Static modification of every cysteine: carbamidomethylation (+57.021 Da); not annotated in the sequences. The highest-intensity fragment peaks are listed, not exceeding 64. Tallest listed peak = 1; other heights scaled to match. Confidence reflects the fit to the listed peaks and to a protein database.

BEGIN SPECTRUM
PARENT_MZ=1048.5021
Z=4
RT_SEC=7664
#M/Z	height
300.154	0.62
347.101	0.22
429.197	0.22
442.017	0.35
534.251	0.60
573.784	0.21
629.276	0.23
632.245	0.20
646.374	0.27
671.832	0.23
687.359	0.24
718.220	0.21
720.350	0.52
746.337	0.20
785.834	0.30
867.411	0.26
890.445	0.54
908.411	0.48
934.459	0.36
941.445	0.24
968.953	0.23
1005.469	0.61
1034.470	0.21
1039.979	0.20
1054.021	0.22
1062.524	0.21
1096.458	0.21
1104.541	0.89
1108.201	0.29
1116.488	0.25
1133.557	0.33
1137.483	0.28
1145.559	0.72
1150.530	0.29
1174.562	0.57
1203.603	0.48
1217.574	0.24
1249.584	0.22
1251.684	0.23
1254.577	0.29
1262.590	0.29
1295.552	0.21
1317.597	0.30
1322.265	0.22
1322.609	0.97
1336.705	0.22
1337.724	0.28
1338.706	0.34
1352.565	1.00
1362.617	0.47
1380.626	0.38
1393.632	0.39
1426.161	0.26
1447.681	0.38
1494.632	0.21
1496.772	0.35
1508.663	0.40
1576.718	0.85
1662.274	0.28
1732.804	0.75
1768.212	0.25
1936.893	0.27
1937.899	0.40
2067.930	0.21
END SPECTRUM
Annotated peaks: y5+ (646.374), y7+ (890.445), y8+ (1005.469), y9+ (1104.541), y10+ (1203.603), y12+ (1447.681), y13+ (1576.718), y15+ (1732.804), y17+ (1936.893), y17++ (968.953), y18+ (2067.930), y18++ (1034.470), y32+++ (1150.530), y37+++ (1322.265), b13++ (671.832), b14++ (720.350), b21++ (1062.524), b21-NH3++ (1054.021), b25-H2O++ (1249.584), internal-IGE (300.154), internal-IGEE (429.197), y37+++ M+1 (1322.609), y17+ M+1 (1937.899)
Proposed peptide: LIGEEEAQTSAGRPAALAQTEMGFGVEDEVVDEDEELKK, 0.90
Chemical formula: C177H284N46O69S; Theoretical neutral mass: 4189.9849 Da; Mass error: -1.3 ppm; Explained intensity: 42%; Bonds covered: 14 of 38; Protein: ubiquitinyl hydrolase 1 (ATXN3, A0A671W4T9); Organism: Sparus aurata

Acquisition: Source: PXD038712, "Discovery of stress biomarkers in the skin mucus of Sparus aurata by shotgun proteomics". This sample is of Sparus aurata origin. The sample: material: skin mucus; treatment: hypoxia. The proteins underwent trypsin digestion. Acquired on Q Exactive.